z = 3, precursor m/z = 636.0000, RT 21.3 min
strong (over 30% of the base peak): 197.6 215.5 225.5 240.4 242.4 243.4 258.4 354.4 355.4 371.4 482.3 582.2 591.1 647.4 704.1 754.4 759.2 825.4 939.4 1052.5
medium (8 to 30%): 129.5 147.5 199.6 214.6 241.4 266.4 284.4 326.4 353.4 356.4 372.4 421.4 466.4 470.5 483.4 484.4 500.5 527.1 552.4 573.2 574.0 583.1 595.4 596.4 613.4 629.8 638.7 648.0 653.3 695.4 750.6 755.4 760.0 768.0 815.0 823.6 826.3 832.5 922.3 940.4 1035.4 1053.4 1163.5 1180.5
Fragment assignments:
552.4,y4
653.3,y5 +T
754.4,y6 +T
825.4,y7 +A
939.4,y8 +N
470.5,y8²⁺
1052.5,y9 +L
527.1,y9²⁺
1180.5,y10 +Q
591.1,y10²⁺
647.4,y11²⁺ +I
704.1,y12²⁺ +L
768.0,y13²⁺ +Q
832.5,y14²⁺ +E
613.4,b5
595.4,b5-H2O
596.4,b5-H2O+i
755.4,y6+i
826.3,y7+i
940.4,y8+i
1053.4,y9+i
Peptide call: ELEQLIQLNATTMHHK
Reliability: almost certain
Not ruled out: n/a
Chemical formula: C82H136N24O26S | Monoisotopic mass: 1904.9778 Da | Precursor mass error: +0.2 ppm | Matched intensity: 35% | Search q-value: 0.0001 | Protein: Protein asunder (Asun, Q9VEX5) | Species: Drosophila melanogaster

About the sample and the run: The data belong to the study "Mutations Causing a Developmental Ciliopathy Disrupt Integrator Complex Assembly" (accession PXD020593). Species listed for the study: Drosophila melanogaster and Homo sapiens. The sample: strain: S2. enzyme=trypsin. Source instrument: Orbitrap Fusion. MS2 resolution: low (0.5 m/z tolerance).